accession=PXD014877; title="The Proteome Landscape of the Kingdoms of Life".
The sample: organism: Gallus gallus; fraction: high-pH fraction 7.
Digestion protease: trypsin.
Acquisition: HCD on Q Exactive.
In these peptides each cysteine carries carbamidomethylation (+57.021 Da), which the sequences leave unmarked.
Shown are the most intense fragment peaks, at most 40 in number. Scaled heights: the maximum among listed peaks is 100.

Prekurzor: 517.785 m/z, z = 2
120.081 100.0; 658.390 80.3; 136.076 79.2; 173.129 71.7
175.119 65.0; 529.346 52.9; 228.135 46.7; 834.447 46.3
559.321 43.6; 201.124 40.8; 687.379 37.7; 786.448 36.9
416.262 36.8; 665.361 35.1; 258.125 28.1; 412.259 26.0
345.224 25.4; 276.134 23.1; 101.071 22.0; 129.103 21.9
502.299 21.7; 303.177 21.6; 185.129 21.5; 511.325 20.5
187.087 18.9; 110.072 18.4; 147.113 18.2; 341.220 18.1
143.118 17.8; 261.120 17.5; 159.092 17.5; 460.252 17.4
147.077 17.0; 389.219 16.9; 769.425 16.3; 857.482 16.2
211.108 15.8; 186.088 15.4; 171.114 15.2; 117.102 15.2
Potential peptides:
1) SLFQVDGIR: 0.99
Mods: none | Formula: C46H75N13O14 | Theoretical neutral mass: 1033.5556 Da | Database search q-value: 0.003 | Organism: Gallus gallus | Termini: one end was not made by the enzyme | Order not fixed by the main ion series: S1-L2, G7-I8
Annotation:
imm Q 101.071
imm F 120.081
a2+ 173.129
y1+ 175.119
b2+ 201.124
y3+ 345.224
internal LFQ 389.219
y4+ 460.252
y5+ 559.321
y6+ 687.379
y7+ 834.447